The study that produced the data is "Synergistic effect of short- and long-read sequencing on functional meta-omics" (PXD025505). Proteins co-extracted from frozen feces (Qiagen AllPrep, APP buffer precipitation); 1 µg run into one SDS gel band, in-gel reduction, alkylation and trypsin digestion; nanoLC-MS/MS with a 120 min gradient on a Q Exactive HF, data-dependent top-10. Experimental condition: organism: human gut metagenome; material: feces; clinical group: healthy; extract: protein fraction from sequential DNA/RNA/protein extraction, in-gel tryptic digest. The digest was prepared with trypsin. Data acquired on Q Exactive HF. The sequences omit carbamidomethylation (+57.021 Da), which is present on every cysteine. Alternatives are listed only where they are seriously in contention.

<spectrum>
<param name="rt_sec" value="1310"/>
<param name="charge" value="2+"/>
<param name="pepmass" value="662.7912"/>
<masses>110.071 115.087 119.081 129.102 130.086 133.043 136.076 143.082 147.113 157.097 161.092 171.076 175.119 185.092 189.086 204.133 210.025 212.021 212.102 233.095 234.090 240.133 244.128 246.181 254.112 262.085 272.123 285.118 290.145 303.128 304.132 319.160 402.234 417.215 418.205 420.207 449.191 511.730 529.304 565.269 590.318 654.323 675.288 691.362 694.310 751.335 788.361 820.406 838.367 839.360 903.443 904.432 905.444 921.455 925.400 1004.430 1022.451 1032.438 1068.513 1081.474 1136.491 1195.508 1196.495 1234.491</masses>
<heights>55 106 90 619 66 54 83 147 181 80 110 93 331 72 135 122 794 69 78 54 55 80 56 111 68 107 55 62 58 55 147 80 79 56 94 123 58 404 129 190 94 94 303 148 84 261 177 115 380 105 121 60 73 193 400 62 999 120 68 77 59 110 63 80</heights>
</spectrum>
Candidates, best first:
  TSNPSSGEFQDR	confident
Elemental formula: C53H81N17O23; Calculated mass: 1323.5691 Da; Mass error: -1.0 ppm; Intensity explained: 40%; Bonds covered: 10 of 11; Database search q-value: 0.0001
Annotation: [(161.092, "a2"), (171.076, "b2-H2O"), (175.119, "y1"), (189.086, "b2"), (254.112, "int PSS-H2O"), (272.123, "int PSS"), (285.118, "b3-H2O"), (290.145, "y2"), (303.128, "b3"), (418.205, "y3"), (511.730, "y9++"), (565.269, "y4"), (694.310, "y5"), (751.335, "y6"), (838.367, "y7"), (925.400, "y8"), (1004.430, "y9-H2O"), (1022.451, "y9"), (1136.491, "y10")]
Looks chimeric with: KYEDLPENCR (2+, m/z 662.30): y3 449.191, y5 675.288, y8 1032.438, y9 1195.508